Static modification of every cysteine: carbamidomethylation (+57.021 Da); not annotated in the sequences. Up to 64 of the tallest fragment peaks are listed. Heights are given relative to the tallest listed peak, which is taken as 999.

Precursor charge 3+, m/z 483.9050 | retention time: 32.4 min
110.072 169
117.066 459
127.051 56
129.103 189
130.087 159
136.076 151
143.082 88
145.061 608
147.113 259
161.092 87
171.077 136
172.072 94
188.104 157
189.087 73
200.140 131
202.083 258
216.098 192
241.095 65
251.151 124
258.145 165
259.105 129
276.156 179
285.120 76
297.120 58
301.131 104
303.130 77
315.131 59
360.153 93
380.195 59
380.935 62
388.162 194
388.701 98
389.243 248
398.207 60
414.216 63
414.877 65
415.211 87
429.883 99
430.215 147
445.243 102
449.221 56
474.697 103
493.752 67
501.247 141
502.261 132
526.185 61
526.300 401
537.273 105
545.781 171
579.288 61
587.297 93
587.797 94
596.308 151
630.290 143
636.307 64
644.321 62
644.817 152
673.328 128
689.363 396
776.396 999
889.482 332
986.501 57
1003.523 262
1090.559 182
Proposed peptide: SGNTSNLSYHLEK (prob. 0.99)
Modifications: none
Chemical formula: C61H96N18O23
Theoretical neutral mass: 1448.6896 Da
Error: +2.5 ppm
Bond coverage: 11 of 12
From protein: E3 SUMO-protein ligase ZBED1 (ZBED1, O96006)
Position in protein: 57-69
Neutral mass: 1448.693 Da
Order taken from the database: S1-G2
Peaks accounted for: {"110.07": "Imm-H", "117.07": "a2", "127.05": "b2-H2O", "129.10": "y1-H2O", "130.09": "y1-NH3", "136.08": "Imm-Y", "145.06": "b2", "147.11": "y1", "161.09": "int(TS-CO)", "171.08": "int(TS-H2O)", "172.07": "int(GN)", "188.10": "int(NT-CO)", "189.09": "int(TS)", "202.08": "int(SN)", "216.10": "int(NT)", "241.10": "b3-H2O", "251.15": "int(HL)", "258.15": "y2-H2O", "259.11": "b3", "276.16": "y2", "285.12": "int(NTS-H2O)", "301.13": "int(YH)", "303.13": "int(NTS)", "360.15": "b4", "380.20": "int(HLE)", "388.16": "int(SYH)", "388.70": "y6++", "389.24": "y3", "414.22": "int(YHL)", "445.24": "y7++", "493.75": "y8-NH3++", "501.25": "int(LSYH)", "502.26": "y8++", "526.30": "y4", "537.27": "y9-NH3++", "545.78": "y9++", "587.30": "y10-H2O++", "587.80": "y10-NH3++", "596.31": "y10++", "644.32": "y11-H2O++", "644.82": "y11-NH3++", "673.33": "y12-NH3++", "689.36": "y5", "776.40": "y6", "889.48": "y7", "986.50": "y8-NH3", "1003.52": "y8", "1090.56": "y9"}

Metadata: The sample comes from Homo sapiens. Frag. method: HCD.